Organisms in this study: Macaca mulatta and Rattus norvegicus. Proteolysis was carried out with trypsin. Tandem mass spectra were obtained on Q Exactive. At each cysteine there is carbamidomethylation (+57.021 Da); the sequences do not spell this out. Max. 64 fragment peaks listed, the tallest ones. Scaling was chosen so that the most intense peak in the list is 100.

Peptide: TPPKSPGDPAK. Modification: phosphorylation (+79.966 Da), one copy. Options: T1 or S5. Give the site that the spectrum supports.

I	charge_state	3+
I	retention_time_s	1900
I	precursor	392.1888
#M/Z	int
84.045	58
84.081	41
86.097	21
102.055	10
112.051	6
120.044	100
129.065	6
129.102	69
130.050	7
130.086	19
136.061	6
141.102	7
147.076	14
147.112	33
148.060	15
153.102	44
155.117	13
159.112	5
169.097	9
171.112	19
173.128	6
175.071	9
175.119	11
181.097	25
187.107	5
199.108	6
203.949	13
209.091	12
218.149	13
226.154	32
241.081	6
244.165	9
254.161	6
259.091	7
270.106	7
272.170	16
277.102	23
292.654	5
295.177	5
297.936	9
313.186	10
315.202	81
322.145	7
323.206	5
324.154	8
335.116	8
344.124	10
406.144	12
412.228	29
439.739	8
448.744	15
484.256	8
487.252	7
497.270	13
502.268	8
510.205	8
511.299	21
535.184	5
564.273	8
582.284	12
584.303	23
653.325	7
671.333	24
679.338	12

Localized to T1: T(+79.97)PPKSPGDPAK. A fit to y9++ at 448.744, y10++ at 497.270 and y7 at 671.333 is obtained with T1 and not with S5.

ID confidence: very high, 98%
Assigned peaks:
315.202: y3
129.102: y1-H2O
84.081: immonium K-NH3
147.112: y1
181.097: b2-H3PO4
671.333: y7
584.303: y6
130.086: y1-NH3
448.744: y9++
497.270: y10++
218.149: y2
582.284: internal-PKSPGD
313.186: internal-PKS
439.739: y9-H2O++
487.252: y5
653.325: y7-H2O
270.106: internal-PGD
295.177: internal-PKS-H2O
292.654: y6++
323.206: internal-PPK